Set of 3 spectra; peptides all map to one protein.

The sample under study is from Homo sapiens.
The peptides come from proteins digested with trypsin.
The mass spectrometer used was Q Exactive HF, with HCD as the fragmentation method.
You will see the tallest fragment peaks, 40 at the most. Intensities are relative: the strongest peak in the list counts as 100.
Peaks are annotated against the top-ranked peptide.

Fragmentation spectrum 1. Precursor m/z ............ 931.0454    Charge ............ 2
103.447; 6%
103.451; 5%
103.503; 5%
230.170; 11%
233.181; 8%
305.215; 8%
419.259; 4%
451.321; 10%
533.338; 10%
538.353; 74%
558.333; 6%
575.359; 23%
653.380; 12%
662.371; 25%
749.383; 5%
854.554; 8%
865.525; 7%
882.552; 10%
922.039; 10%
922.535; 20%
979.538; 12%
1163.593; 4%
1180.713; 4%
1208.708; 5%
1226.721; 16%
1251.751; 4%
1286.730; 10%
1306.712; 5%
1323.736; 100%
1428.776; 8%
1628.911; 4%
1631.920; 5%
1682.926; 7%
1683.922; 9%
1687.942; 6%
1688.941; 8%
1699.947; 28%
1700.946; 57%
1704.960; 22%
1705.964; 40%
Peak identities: 305.22 is cleaved tag, 419.26 is b_1, 451.32 is y_1, 538.35 is y_2, 558.33 is b_2-NH3, 575.36 is b_2, 653.38 is y_3, 662.37 is b_10(2+), 854.55 is a_5, 865.53 is b_5-NH3, 882.55 is b_5, 922.04 is prec-H2O(2+), 922.54 is prec-NH3(2+), 979.54 is y_7, 1180.71 is a_9, 1208.71 is b_9, 1286.73 is y_10, 1306.71 is b_10-NH3, 1323.74 is b_10
Match: [TMTpro]-NRPPLPAGTN[Deamidated]SK[TMTpro] [99%]

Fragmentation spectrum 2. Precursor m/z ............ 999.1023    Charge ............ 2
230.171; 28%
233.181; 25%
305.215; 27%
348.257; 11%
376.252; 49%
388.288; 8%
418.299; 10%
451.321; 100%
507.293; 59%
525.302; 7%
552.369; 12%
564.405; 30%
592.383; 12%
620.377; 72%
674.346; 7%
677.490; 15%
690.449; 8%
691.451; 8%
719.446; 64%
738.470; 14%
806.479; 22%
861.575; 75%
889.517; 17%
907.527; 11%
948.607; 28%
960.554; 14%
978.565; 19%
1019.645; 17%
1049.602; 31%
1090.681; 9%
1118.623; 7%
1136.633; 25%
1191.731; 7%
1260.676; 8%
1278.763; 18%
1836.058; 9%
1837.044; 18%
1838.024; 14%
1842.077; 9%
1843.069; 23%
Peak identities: 305.22 is cleaved tag, 348.26 is a_1, 376.25 is b_1, 451.32 is y_1, 507.29 is b_2, 564.41 is y_2, 592.38 is a_3, 620.38 is b_3, 677.49 is y_3, 691.45 is a_4, 719.45 is b_4, 806.48 is b_5, 861.58 is y_5, 889.52 is b_6-H2O, 907.53 is b_6, 948.61 is y_6, 960.55 is b_7-H2O, 978.57 is b_7, 1019.65 is y_7, 1049.60 is b_8, 1090.68 is y_8, 1118.62 is b_9-H2O, 1136.63 is b_9, 1191.73 is y_9, 1278.76 is y_10
Match: [TMTpro]-AMLVSTAASPSLIK[TMTpro] [99%]

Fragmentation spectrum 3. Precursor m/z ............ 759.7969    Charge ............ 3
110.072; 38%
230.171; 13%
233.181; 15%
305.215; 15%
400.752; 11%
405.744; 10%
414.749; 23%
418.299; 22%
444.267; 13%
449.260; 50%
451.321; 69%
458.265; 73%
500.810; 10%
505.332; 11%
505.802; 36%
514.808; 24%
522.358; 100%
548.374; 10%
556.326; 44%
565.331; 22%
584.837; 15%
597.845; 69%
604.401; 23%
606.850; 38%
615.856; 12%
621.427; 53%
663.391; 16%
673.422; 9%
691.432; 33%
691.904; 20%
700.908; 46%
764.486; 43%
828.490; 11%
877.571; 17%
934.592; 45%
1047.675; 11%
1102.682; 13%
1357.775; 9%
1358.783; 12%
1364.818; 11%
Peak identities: 110.07 is imm H, 305.22 is cleaved tag, 405.74 is b_5-H2O(2+), 414.75 is b_5(2+), 449.26 is b_6-H2O(2+), 451.32 is y_1, 458.27 is b_6(2+), 505.33 is b_2, 505.80 is b_7-H2O(2+), 514.81 is b_7(2+), 522.36 is y_2, 556.33 is b_8-H2O(2+), 565.33 is b_8(2+), 604.40 is b_3, 606.85 is b_9-H2O(2+), 615.86 is b_9(2+), 621.43 is y_3, 663.39 is b_10-H2O(2+), 673.42 is b_4-H2O, 691.43 is b_4, 691.90 is b_11-H2O(2+), 700.91 is b_11(2+), 764.49 is y_4, 828.49 is b_5, 877.57 is y_5, 934.59 is y_6, 1047.68 is y_7
Match: [TMTpro]-TVVSHSLTTLGLE[Methyl]VAK[TMTpro] [90%]

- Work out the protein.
  Lamina-associated polypeptide 2, isoform alpha (TMPO, P42166).

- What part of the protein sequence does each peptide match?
  NRPPLPAGTNSK (49-60), AMLVSTAASPSLIK (302-315), TVVSHSLTTLGLEVAK (463-478).

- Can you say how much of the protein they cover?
  A total of 42 of 694 residues (6%).